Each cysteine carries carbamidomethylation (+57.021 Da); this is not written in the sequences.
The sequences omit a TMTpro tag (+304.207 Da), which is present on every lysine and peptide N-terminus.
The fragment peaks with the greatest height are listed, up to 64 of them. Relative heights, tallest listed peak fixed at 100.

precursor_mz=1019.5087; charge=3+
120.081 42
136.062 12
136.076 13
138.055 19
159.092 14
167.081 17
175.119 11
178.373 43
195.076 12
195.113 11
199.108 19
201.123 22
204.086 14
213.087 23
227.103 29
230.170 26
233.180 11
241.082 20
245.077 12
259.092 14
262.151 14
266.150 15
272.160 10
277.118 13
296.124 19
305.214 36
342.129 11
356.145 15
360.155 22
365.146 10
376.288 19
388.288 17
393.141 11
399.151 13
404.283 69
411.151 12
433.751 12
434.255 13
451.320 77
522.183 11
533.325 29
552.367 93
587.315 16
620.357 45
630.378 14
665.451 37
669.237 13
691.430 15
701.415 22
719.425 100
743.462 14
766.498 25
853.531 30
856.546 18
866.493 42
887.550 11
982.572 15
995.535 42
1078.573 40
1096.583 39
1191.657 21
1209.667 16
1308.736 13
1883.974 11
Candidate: VESVFETLVEDS[Phospho]PEEESTLTK, probability 0.99
Modified residues: phosphorylation on S12 | Molecular formula: C118[13C]14H213N24[15N]4O51P | Precursor neutral mass: 3055.504 Da | Residues the ladder does not order: E10-E15
Peak annotations: 719.425 -> b4; 552.367 -> y2; 451.320 -> y1; 404.283 -> b1; 620.357 -> b3; 120.081 -> immonium F; 995.535 -> b6; 866.493 -> b5; 1078.573 -> b7-H2O; 1096.583 -> b7; 665.451 -> y3; 305.214 -> cleaved tag; 853.531 -> y5; 533.325 -> b2; 227.103 -> int. PE; 766.498 -> y4; 701.415 -> b4-H2O; 1191.657 -> b8-H2O; 241.082 -> int. EE-H2O; 376.288 -> a1; 199.108 -> int. PE-CO; 1209.667 -> b8; 356.145 -> int. PEE; 982.572 -> y6; 691.430 -> a4; 259.092 -> int. EE; 1308.736 -> b9; 277.118 -> int. FE; 245.077 -> int. ED

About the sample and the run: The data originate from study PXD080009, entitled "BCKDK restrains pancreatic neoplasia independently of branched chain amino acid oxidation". The biological source of the sample is Mus musculus. Sample details: material: pancreas tissue; extract: phosphopeptide enrichment (Fe-NTA). Cleaved with trypsin. The instrument in this experiment was Orbitrap Fusion Lumos; ions were fragmented by HCD.